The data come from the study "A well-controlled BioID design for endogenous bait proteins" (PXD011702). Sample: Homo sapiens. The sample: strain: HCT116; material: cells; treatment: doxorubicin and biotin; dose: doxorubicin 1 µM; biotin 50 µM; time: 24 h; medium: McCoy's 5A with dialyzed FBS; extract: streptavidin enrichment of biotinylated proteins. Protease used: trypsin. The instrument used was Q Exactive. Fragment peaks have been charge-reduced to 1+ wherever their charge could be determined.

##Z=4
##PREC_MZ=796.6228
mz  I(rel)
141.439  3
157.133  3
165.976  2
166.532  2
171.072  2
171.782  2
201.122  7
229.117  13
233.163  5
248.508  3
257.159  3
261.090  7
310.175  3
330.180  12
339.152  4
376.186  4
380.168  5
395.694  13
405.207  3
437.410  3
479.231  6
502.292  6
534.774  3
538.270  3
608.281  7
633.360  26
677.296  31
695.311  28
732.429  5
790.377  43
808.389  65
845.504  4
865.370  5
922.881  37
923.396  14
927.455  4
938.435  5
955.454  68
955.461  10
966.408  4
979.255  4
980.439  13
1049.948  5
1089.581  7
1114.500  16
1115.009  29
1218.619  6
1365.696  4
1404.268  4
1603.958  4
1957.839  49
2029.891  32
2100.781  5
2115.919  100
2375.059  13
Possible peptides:
1) HNQVESIFLSAIDMYGHQFC[+119.0041]IENLQK, probability 35%
2) something else, probability 65%
Neutral mass: 3182.462 Da
Peaks accounted for:
201.122 internal-SI
229.117 internal-VE
257.159 y2-H2O
339.152 b6-H2O^2+
380.168 b3
395.694 b7-H2O^2+
479.231 b4
502.292 y4
534.774 b9^2+
608.281 b5
677.296 b6-H2O
695.311 b6
790.377 b7-H2O
808.389 b7
865.370 y13^2+
922.881 y14^2+
938.435 b8-NH3
955.461 b8
1049.948 y17-NH3^2+
1115.009 y18^2+
1957.839 y15
2115.919 y17